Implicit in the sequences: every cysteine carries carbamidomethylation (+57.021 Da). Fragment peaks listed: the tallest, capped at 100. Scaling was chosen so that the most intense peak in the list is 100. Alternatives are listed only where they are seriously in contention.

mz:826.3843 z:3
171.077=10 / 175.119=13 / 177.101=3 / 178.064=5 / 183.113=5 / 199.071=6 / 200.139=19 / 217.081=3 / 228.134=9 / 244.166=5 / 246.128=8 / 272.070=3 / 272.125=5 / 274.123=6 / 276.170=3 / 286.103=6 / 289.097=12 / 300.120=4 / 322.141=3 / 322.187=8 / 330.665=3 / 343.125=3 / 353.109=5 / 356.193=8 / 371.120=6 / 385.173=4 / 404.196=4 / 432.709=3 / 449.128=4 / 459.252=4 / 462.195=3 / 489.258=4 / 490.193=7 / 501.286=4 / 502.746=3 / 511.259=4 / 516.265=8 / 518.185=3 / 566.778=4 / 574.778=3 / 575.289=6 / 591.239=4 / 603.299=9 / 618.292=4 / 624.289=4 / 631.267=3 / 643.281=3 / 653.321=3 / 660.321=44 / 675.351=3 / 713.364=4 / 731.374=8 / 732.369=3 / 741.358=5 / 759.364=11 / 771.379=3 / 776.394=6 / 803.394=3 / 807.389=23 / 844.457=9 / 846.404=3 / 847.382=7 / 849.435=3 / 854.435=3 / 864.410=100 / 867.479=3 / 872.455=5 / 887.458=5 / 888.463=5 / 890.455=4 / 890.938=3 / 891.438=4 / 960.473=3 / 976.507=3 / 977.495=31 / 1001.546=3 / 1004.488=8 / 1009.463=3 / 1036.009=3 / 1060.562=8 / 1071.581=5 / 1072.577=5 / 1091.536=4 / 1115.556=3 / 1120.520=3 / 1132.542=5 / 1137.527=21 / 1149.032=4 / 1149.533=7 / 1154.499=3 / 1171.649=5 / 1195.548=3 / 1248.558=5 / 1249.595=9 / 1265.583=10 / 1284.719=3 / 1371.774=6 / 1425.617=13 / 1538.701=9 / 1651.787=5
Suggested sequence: (carb)-M(ox)SESGFKLLCQCLGFGSGHFR (0.90)
Precursor error: +9.1 ppm
Bonds covered: 15 of 20
Observed mass: 2476.131 Da
Fragment matches: 175.119 y1, 199.071 int(SE-H2O), 217.081 int(SE), 246.128 int(LC-CO), 274.123 int(LC), 276.170 int(FK), 289.097 int(CQ), 322.187 y2, 330.665 y6++, 343.125 b3-CH4SO, 404.196 y7++, 432.709 y8++, 449.128 int(CQC), 459.252 y3, 516.265 y4, 603.299 y5, 624.289 y11-H2O++, 660.321 y6, 807.389 y7, 846.404 y8-H2O, 847.382 y8-NH3, 864.410 y8, 960.473 y9-NH3, 977.495 y9, 1036.009 y18++, 1137.527 y10, 1248.558 y11-NH3, 1265.583 y11, 1425.617 y12, 1538.701 y13, 1651.787 y14

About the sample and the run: Sample from Homo sapiens. Recorded for this sample: strain: primary adipose-derived stem cells; medium: StemPro E8 serum- and albumin-free medium; time: 24 h preconditioning; method: nanoUPLC C18 reversed phase, Q Exactive Plus, positive mode, label-free. The proteins were cleaved with trypsin. Which fragmentation method? HCD.